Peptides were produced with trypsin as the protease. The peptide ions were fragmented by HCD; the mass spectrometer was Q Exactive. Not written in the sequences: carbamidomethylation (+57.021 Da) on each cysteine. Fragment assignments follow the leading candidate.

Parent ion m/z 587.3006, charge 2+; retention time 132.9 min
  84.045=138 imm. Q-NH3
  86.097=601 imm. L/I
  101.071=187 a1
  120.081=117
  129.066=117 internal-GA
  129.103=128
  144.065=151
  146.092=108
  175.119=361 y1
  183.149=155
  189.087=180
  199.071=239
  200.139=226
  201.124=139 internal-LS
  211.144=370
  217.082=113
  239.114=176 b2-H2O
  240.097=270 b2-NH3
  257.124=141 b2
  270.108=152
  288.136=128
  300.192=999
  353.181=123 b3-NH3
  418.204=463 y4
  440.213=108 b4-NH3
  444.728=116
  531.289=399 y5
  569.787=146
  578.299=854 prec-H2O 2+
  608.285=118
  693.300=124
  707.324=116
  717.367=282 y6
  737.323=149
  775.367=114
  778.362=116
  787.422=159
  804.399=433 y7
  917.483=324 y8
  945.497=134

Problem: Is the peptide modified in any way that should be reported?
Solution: None to report.

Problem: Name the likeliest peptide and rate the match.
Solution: QQLSWLGADR, highly likely, 90%

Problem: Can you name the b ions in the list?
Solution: b2.